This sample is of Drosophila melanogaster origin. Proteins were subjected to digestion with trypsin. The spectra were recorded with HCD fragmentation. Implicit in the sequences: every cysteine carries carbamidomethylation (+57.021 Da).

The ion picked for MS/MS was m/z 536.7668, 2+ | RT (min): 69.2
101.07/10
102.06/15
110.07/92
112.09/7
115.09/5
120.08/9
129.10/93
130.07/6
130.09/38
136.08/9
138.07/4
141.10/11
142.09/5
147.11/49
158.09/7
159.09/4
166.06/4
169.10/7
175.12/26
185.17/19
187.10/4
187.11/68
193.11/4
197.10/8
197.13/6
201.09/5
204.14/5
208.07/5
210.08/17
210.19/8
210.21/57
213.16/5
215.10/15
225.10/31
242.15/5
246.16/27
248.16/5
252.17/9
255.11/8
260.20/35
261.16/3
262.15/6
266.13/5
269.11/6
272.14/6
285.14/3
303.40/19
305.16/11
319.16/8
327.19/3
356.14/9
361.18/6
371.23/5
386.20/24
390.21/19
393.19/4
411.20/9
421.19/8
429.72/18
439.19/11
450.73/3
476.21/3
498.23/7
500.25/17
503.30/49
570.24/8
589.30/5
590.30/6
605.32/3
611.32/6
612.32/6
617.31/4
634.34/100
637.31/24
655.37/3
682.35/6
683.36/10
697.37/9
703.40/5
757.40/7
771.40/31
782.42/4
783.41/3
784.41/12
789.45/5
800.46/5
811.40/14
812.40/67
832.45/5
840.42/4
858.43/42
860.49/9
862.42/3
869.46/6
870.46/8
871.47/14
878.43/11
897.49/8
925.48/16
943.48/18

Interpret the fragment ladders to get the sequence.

At charge 2+, a precursor m/z of 536.7668 gives a neutral mass of 1071.519 Da.

The y ions, taken from the C-terminus, build up from water plus a proton (19.018):
y1 175.12: +156.10 = R
y2 262.15: +87.03 = S
y3 390.21: +128.06 = Q
y4 503.30: +113.09 = L/I
y5 634.34: +131.04 = M
y6 771.40: +137.06 = H
y7 858.43: +87.03 = S
Remainder from the last y ion to MH+: 214.10 = a gap (could be D + V, in either order)

Start at 1.007 (a proton) and follow the b series from the N-terminus:
b2 215.10: +214.09 = a gap (could be D + V, in either order)
b4 439.19: +224.09 = a gap (could be H + S, in either order)
b5 570.24: +131.05 = M

The steps fix [214.09]SHMLQSR, where a mass stands for residues that they leave open. L is written for L/I.

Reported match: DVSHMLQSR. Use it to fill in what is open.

The gap of 214.09 is DV, calculated 214.095.
Whole peptide: calculated 1071.513 Da, measured 1071.519.

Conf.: near certain
Labelled peaks:
  175.12 y1
  262.15 y2
  390.21 y3
  503.30 y4
  634.34 y5
  771.40 y6
  386.20 y6^2+
  858.43 y7
  429.72 y7^2+
  215.10 b2
  439.19 b4
  570.24 b5
  158.09 y1-NH3
  617.31 y5-NH3
  840.42 y7-H2O
  421.19 b4-H2O
  187.11 a2
  411.20 a4
  356.14 int. SHM
  101.07 imm Q
  110.07 imm H
  112.09 imm R-NH3